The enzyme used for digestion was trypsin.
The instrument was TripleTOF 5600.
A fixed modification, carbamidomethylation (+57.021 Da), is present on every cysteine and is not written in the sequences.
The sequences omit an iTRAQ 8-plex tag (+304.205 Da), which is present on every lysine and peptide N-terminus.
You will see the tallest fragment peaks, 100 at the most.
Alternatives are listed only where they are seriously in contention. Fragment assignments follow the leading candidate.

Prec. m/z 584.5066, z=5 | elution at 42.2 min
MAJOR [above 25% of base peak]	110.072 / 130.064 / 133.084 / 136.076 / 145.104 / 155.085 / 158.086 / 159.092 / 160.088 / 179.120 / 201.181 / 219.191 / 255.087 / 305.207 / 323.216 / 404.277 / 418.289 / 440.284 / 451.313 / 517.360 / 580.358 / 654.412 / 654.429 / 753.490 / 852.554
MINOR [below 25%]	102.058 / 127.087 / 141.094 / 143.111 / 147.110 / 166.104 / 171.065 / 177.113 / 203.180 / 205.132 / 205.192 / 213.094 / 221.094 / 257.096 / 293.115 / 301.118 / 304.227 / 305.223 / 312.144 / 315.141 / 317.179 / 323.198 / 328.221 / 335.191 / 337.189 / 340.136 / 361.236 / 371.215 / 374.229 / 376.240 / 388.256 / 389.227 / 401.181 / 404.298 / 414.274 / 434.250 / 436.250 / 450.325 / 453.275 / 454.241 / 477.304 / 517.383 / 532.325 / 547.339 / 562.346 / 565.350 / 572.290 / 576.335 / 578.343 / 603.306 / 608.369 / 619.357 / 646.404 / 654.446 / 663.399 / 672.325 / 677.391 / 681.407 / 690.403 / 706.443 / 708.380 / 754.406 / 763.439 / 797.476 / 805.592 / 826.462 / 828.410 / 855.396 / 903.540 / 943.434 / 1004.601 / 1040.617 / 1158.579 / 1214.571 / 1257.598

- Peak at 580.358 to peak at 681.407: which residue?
  For a gap of 101.049, the match is threonine (T), with residue mass 101.048.

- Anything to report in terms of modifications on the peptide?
  None.

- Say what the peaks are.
  y1 = 451.313, y2 = 580.358, y3 = 681.407, b1 = 404.277, b2 = 517.360, b3 = 654.429, b4 = 753.490, b5 = 852.554, b6^2 = 477.304, b7 = 1040.617, b10^2 = 708.380, y2-H2O = 562.346, y3-H2O = 663.399, y4-H2O = 826.462, b8-H2O^2 = 576.335, immonium H = 110.072, immonium Y = 136.076

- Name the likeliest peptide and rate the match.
  VIHVVTSEMDNYEPGVYTEK
Assignment confidence: secure, 99%